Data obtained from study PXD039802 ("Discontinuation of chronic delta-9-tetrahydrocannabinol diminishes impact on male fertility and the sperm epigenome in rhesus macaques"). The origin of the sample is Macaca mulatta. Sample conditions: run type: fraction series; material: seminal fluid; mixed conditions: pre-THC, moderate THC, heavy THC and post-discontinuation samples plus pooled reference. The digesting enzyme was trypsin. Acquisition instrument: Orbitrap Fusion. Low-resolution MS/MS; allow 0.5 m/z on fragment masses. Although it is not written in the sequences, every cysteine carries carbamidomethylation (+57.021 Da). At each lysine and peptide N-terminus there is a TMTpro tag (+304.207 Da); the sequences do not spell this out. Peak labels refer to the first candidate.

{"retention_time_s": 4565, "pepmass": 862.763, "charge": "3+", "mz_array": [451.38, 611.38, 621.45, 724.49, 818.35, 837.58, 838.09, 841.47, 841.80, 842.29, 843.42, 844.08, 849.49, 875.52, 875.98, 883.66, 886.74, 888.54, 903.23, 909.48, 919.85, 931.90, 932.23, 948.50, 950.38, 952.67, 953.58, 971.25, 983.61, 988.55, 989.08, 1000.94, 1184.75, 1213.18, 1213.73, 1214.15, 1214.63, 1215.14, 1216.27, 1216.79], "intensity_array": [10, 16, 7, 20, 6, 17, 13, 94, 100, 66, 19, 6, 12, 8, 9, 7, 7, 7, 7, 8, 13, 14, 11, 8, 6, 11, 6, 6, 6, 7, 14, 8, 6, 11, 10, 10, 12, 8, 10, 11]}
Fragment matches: 451.38 is y1, 611.38 is y2, 724.49 is y3, 837.58 is y4, 952.67 is y5, 983.61 is y15^2, 621.45 is b3, 849.49 is b5, 948.50 is b6, 875.52 is b14^2, 931.90 is b15^2, 988.55 is b16^2, 953.58 is y5+i
Ranked matches:
1. GCVLDVCM[+15.9949]GGGAHDILCK, probability 90%
Chemical formula: C95[13C]14H182N26[15N]4O33S4
Cleavages seen: 8 of 17
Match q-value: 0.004